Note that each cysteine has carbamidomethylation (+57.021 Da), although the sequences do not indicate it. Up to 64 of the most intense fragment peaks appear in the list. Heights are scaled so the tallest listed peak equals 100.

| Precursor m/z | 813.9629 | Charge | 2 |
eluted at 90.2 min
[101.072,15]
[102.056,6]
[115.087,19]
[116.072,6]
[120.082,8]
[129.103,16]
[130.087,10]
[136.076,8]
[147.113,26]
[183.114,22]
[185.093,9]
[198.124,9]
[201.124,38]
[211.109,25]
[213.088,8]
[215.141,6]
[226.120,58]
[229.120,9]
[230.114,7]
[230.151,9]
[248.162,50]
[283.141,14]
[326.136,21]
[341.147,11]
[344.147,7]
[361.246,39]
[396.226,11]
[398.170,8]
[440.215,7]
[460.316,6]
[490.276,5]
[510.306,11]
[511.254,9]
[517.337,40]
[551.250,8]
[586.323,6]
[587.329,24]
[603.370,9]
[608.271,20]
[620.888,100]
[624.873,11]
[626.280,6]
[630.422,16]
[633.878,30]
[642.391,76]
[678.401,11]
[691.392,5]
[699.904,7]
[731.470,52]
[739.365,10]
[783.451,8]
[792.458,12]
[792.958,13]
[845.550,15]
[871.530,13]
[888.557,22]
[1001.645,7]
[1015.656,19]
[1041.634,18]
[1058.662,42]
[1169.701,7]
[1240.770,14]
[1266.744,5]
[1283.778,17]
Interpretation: EVDPQGLR[Deamidated]TIGVITK (99%)
Monoisotopic mass: 1625.8988 Da
Explained intensity: 71%
Bond coverage: 12 of 14
Precursor neutral mass: 1625.911 Da
Marked peaks:
642.391: y12++
226.120: internal PQ
731.470: y7
248.162: y2
1058.662: y10
517.337: y5
361.246: y3
201.124: a2
633.878: y12-NH3++
147.113: y1
211.109: b2-H2O
888.557: y8
326.136: b3-H2O
608.271: b6-H2O
1041.634: y10-NH3
1283.778: y12
129.103: y1-H2O
630.422: y6
101.072: immonium Q
283.141: internal PQG
871.530: y8-NH3
341.147: internal DPQ
396.226: internal PQGL
739.365: b7
130.087: y1-NH3
198.124: internal PQ-CO
185.093: internal DP-CO
230.151: y2-H2O
229.120: b2
398.170: internal DPQG
213.088: internal DP
551.250: b5-H2O
1169.701: y11-NH3
699.904: y13++
440.215: b8-NH3++
1001.645: y9
344.147: b3
626.280: b6
102.056: a1
460.316: y4
215.141: internal TI
691.392: y13-NH3++
1266.744: y12-NH3

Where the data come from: The origin of the sample is Homo sapiens. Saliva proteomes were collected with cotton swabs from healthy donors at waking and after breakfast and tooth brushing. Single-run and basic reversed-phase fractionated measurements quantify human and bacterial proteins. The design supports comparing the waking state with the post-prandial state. Sample details: material: saliva; clinical group: healthy; fraction: 4. Protease used: trypsin. The data were collected using HCD fragmentation.